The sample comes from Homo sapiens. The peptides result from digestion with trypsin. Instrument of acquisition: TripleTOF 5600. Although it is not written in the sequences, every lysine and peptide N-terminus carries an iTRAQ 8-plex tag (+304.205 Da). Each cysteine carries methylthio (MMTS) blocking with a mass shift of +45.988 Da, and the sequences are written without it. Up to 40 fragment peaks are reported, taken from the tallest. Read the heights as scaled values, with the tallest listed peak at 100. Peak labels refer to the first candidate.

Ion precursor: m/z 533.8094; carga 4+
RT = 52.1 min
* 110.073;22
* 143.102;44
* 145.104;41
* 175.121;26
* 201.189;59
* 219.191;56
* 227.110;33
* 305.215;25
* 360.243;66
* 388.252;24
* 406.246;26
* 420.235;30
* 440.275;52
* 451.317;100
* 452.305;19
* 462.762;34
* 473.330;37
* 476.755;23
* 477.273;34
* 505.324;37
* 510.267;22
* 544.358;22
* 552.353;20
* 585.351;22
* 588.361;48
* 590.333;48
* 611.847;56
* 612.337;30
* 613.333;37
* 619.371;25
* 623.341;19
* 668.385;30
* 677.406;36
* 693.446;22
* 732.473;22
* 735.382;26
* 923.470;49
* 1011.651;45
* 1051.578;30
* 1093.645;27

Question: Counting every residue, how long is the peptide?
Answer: The peptide is 13 residues long.

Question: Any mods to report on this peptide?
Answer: No, none to report.

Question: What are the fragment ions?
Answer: 451.32 y1 +K | 693.45 y3 +LE | 613.33 b3 +NGH | 476.76 b6 2+ +PEI | 1051.58 b7 +V | 590.33 b8 2+ +Q | 585.35 a3 | 110.07 imm. H

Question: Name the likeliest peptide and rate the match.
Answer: NGHPEIVQFLLEK
How sure: 90%

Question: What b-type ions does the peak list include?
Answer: b3, b6, b7 and b8.